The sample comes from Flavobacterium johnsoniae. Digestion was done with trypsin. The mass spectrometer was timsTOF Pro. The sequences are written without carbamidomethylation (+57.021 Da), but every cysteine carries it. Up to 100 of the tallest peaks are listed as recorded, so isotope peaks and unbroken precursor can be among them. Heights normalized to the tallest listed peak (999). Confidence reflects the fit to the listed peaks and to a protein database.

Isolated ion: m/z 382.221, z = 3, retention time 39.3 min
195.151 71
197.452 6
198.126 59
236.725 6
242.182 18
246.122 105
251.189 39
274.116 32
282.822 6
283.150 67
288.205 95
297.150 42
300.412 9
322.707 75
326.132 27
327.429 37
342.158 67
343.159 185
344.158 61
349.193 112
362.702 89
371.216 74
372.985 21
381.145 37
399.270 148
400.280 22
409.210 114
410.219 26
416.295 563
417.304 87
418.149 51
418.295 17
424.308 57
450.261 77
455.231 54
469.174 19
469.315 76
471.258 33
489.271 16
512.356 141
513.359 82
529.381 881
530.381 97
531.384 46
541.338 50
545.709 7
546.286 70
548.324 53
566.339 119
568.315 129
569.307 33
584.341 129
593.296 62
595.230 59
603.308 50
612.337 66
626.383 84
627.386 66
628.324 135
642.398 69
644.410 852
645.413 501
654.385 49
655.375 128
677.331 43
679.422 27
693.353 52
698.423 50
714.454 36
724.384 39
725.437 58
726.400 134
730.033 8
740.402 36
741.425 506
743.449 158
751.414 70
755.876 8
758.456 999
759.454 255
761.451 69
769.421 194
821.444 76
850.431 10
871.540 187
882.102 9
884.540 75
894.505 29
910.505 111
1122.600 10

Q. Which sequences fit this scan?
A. SWLNDLKLR (prob. 99%)

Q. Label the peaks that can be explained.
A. y2 288.205 | y3 416.295 | y4 529.381 | y5 644.410 | y5++ 322.707 | y6 758.456 | y7 871.540 | b2 274.116 | y3-NH3 399.270 | y4-NH3 512.356 | y6-NH3 741.425 | y6-NH3++ 371.216 | a2 246.122 | LND internal 343.159 | NDLK internal 471.258 | y4-NH3 13C 513.359 | y4 13C 530.381 | y4 13C2 531.384 | y5 13C 645.413 | y6 13C 759.454